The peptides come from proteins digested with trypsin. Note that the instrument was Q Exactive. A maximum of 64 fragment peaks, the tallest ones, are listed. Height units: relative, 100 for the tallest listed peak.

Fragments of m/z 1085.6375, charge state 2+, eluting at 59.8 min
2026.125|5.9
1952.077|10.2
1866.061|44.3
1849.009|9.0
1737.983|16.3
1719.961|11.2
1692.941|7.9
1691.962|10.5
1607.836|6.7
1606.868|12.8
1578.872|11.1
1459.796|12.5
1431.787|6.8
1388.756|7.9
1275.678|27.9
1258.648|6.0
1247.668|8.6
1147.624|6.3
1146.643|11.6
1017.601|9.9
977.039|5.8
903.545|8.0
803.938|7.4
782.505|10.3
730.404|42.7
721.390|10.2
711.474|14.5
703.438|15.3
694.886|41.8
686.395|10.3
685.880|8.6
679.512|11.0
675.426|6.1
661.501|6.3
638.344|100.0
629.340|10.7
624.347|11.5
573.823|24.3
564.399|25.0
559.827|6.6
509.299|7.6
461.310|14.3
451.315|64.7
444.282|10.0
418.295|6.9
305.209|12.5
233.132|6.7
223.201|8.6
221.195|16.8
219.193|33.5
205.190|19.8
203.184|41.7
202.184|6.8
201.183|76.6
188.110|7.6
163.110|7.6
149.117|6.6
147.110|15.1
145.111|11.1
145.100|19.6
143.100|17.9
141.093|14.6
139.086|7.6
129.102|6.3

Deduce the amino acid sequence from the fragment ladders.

The precursor, m/z 1085.6375 with charge state 2+, has neutral mass 2169.260 Da.

y-ion ladder, read starting at the C-terminus, from H2O plus a proton (19.018):
y1 451.315: +432.297 = K(+304.21)
y2 564.399: +113.084 = L/I
y3 711.474: +147.075 = F
y4 782.505: +71.031 = A
Last y -> MH+ (whole peptide): 1387.76 = an open gap

b-ion ladder, read starting at the N-terminus, from a single proton (1.007):
b1 461.310: +460.303 = R with the terminal +304.21
b3 703.438: +242.128 = possibly E + L/I
b5 903.545: +200.107 = possibly L/I + S, or T + V
b6 1017.601: +114.056 = N
b7 1146.643: +129.042 = E
b8 1275.678: +129.035 = E
b9 1388.756: +113.078 = L/I
b10 1459.796: +71.040 = A
b11 1606.868: +147.072 = F
b12 1719.961: +113.093 = L/I
(MH+ - H2O) less the final b ion: 432.30 = K(+304.21)

Reading, N- to C-terminus: [iTRAQ8plex]-R[242.128 Da][200.107 Da]NEELAFLK[iTRAQ8plex] (unresolved stretches are given as masses). L is written for L/I.

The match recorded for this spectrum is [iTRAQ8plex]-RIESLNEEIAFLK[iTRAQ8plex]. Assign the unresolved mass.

242.128 = IE (calculated 242.127)
200.107 = SL (calculated 200.116)
Calculated mass 2169.262 Da; observed 2169.260 Da.

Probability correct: 99%
Peak labels:
m/z 305.21: whole tag
m/z 451.32: y1
m/z 461.31: b1
m/z 509.30: b6^2+
m/z 564.40: y2
m/z 573.82: b7^2+
m/z 629.34: b8-18^2+
m/z 638.34: b8^2+
m/z 685.88: b9-18^2+
m/z 694.89: b9^2+
m/z 703.44: b3
m/z 711.47: y3
m/z 721.39: b10-18^2+
m/z 730.40: b10^2+
m/z 782.51: y4
m/z 803.94: b11^2+
m/z 903.55: b5
m/z 1017.60: b6
m/z 1146.64: b7
m/z 1258.65: b8-17
m/z 1275.68: b8
m/z 1388.76: b9
m/z 1459.80: b10
m/z 1578.87: y11-18
m/z 1606.87: b11
m/z 1691.96: y12-18
m/z 1692.94: y12-17
m/z 1719.96: b12